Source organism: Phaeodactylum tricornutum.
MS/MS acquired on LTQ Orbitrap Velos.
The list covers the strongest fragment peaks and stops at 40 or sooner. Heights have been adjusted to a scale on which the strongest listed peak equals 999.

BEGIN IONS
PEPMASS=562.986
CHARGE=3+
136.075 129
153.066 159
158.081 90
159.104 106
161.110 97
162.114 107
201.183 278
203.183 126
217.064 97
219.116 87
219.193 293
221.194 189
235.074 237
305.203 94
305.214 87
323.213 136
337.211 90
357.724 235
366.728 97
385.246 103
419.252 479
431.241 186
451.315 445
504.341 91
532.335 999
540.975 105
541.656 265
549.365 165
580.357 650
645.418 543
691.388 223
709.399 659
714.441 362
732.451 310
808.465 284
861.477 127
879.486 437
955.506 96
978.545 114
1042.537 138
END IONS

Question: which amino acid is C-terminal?
That is lysine (K).

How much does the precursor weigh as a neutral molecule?
A neutral mass of 1685.936 Da follows from (m/z − 1.00728) × 3.

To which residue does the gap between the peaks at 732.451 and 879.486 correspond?
The gap amounts to 147.035; the matching residue is methionine (M) with oxidation at residue mass 147.035.

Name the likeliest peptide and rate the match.
  (+304.21)-NLLSM(+15.99)VEEK(+304.21)	high, 99%

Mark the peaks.
451.315: y1, 580.357: y2, 709.399: y3, 808.465: y4, 955.506: y5, 1042.537: y6, 419.252: b1, 532.335: b2, 645.418: b3, 732.451: b4, 879.486: b5, 978.545: b6, 691.388: y3-H2O, 714.441: b4-H2O, 861.477: b5-H2O, 504.341: a2, 541.656: precursor-CH4SO(3+), 217.064: int SM(+15.99)-H2O, 235.074: int SM(+15.99), 305.214: intact tag

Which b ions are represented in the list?
b1, b2, b3, b4, b5 and b6.

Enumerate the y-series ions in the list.
y1, y2, y3, y4, y5 and y6.

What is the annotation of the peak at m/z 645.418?
The signal at m/z 645.418 is annotated b3: the first 3 residues (NLL), charge 1+.